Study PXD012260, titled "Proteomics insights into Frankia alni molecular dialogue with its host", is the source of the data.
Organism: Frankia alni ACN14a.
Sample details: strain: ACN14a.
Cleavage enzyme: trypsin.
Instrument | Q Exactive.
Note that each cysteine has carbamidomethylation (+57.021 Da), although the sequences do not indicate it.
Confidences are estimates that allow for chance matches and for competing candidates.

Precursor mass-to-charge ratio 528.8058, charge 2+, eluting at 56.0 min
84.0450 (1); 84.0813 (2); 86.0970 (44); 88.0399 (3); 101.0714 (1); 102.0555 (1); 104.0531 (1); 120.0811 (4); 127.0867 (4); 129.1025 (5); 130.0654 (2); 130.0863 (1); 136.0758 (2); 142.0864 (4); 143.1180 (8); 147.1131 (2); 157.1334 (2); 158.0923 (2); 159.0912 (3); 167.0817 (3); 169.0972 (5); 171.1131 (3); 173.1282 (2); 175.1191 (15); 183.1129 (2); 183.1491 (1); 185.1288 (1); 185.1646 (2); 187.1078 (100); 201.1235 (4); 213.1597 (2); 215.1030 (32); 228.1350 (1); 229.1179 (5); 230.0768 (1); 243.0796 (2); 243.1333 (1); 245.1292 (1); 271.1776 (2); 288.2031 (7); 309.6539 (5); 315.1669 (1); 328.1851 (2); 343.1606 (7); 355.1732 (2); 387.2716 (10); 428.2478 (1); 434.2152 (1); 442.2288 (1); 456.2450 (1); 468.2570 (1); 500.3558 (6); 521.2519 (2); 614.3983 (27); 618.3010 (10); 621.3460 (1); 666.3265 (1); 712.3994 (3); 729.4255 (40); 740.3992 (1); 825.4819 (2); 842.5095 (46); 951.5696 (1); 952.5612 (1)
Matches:
1. DVLDNLVLR, very strong, 99%
Monoisotopic mass: 1055.5975 Da
Share of listed intensity explained: 79%
Cleavages seen: 7 of 8
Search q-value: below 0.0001
Species: Frankia alni
What each peak is: 175.1191 y1 | 288.2031 y2 | 387.2716 y3 | 500.3558 y4 | 614.3983 y5 | 729.4255 y6 | 842.5095 y7 | 215.1030 b2 | 328.1851 b3 | 158.0923 y1-NH3 | 271.1776 y2-NH3 | 712.3994 y6-NH3 | 825.4819 y7-NH3 | 88.0399 a1 | 187.1078 a2 | 185.1646 VL-CO internal | 201.1235 LD-CO internal | 213.1597 VL internal | 228.1350 NL internal | 229.1179 LD internal | 230.0768 DN internal | 343.1606 LDN internal | 442.2288 VLDN internal | 456.2450 LDNL internal | 86.0970 L/I immonium